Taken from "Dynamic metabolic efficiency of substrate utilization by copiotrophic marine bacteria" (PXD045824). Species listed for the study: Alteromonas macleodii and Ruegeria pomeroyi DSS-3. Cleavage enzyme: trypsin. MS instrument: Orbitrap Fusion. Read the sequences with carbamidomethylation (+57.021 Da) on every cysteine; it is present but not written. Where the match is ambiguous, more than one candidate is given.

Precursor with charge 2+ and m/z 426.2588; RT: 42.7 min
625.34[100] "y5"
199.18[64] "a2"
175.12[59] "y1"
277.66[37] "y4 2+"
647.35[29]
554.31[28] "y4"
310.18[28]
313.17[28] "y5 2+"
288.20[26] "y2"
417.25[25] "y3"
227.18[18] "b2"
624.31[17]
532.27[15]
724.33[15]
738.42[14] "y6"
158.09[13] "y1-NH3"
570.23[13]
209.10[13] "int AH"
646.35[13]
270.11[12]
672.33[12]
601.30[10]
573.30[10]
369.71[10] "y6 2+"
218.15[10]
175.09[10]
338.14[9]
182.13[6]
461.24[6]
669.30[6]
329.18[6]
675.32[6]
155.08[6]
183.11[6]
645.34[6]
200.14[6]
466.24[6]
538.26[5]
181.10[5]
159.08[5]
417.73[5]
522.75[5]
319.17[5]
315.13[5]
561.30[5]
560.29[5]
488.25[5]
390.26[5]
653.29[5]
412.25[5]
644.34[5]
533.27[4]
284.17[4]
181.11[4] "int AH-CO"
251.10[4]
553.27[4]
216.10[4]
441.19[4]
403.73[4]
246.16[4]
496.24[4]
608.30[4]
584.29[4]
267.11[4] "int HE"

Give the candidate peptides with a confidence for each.
LIAHELR
Confidence in the match: 99%